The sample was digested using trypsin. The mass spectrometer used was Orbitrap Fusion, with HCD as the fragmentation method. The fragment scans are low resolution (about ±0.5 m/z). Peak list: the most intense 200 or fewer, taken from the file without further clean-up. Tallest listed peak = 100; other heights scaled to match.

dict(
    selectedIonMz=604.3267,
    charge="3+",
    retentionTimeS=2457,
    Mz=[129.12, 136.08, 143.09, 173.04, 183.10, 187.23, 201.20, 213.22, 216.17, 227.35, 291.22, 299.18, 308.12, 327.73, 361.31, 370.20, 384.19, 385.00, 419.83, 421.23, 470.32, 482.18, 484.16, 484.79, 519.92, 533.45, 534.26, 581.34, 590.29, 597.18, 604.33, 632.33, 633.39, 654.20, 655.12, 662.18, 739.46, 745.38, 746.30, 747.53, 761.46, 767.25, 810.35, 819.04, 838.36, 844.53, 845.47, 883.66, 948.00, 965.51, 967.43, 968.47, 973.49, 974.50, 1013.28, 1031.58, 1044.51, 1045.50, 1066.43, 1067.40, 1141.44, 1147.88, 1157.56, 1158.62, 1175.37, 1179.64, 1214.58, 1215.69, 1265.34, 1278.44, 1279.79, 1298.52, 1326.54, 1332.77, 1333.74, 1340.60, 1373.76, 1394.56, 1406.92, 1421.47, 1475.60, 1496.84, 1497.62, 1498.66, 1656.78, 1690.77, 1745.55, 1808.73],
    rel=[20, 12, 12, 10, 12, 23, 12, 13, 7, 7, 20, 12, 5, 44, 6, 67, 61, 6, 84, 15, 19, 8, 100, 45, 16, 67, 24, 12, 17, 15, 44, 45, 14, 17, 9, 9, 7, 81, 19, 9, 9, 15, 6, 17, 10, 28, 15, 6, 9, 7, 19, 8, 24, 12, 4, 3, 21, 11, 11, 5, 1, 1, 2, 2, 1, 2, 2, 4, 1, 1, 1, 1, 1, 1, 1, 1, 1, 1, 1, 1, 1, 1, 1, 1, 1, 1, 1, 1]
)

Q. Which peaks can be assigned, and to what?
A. y3 +GSK at 291.22, y6 +VLE at 632.33, y7 +L at 745.38, y8 +V at 844.53, y9 +E at 973.49, y10 +A at 1044.51, y11 +L at 1157.56, y12 +G at 1214.58, b3²⁺ +SRT at 173.04, b4 +H at 482.18, b5 +D at 597.18, b5²⁺ at 299.18, b6 +G at 654.20, b6²⁺ at 327.73, b7 +L at 767.25, b7²⁺ at 384.19, b8 +A at 838.36, b8²⁺ at 419.83, b9 +E at 967.43, b9²⁺ at 484.16, b10 +V at 1066.43, b11 +L at 1179.64, b11²⁺ at 590.29, y1-H2O at 129.12, b11-H2O²⁺ at 581.34, a7 at 739.46, a8 at 810.35, y5 or b10²⁺ at 533.45, y6 isotope at 633.39, b6 isotope at 655.12, y7 isotope at 746.30, y8 isotope at 845.47, b9 isotope at 968.47, y9 isotope at 974.50, y10 isotope at 1045.50, b10 isotope at 1067.40, y11 isotope at 1158.62

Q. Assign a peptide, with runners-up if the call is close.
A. SRTHDGLAEVLVLEGSK, 0.99

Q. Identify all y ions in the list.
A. y3, y6, y7, y8, y9, y10, y11 and y12.

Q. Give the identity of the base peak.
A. m/z 484.16, ion b9²⁺, the first 9 residues (SRTHDGLAE), charge 2+.

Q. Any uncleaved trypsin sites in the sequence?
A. The missed-cleavage count is 1, with no cut after R2.

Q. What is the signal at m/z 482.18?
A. m/z 482.18 represents b4, namely the first 4 residues (SRTH), charge 1+.